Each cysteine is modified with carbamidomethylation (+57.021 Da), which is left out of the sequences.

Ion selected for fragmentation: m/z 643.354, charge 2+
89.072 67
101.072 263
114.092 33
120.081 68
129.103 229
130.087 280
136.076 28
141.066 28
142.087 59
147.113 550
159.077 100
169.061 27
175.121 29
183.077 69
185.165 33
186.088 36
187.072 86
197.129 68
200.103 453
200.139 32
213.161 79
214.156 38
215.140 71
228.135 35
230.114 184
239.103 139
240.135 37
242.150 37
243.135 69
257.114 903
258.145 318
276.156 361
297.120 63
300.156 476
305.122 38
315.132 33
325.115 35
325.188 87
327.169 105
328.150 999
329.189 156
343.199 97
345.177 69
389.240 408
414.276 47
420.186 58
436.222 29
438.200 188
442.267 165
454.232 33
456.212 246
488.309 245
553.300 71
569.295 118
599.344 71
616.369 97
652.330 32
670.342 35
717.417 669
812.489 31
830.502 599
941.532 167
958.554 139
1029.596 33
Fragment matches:
* 147.113 = y1
* 276.156 = y2
* 389.240 = y3
* 488.309 = y4
* 616.369 = y5
* 717.417 = y6
* 830.502 = y7
* 958.554 = y8
* 1029.596 = y9
* 142.087 = b1
* 257.114 = b2
* 328.150 = b3
* 456.212 = b4
* 569.295 = b5
* 670.342 = b6
* 129.103 = y1-H2O
* 130.087 = y1-NH3
* 258.145 = y2-H2O
* 599.344 = y5-NH3
* 812.489 = y7-H2O
* 941.532 = y8-NH3
* 239.103 = b2-H2O
* 438.200 = b4-H2O
* 652.330 = b6-H2O
* 114.092 = a1
* 300.156 = a3
* 159.077 = int DA-CO
* 185.165 = int VL-CO
* 187.072 = int DA
* 197.129 = int LT-H2O
* 200.103 = int AQ
* 200.139 = int QV-CO
* 213.161 = int VL
* 214.156 = int QL-CO
* 215.140 = int LT
* 228.135 = int QV
* 230.114 = int TQ
* 242.150 = int QL
* 243.135 = int LE
* 315.132 = int DAQ
* 325.188 = int QLT-H2O
* 343.199 = int QLT
* 442.267 = int LTQV
* 101.072 = imm(Q)
Best candidate: [Formyl]-LDAQLTQVLEK
Confidence: 90%
Modifications: formylation on the N-terminus
Chemical formula: C56H96N14O20
Calculated monoisotopic mass: 1284.6925 Da
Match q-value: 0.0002
Protein match: Biotin carboxylase (SMACR_09567, A0A8S8ZG96)
Location: 850-860
Organism: Sordaria macrospora

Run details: The sample comes from Sordaria macrospora. Sample conditions: material: mycelium, biotin affinity-enriched proteins; medium: Biomalt maize medium. Digested with trypsin. The spectra were recorded on Q Exactive HF. Fragment m/z values are singly charged equivalents where a charge could be assigned, and as recorded otherwise.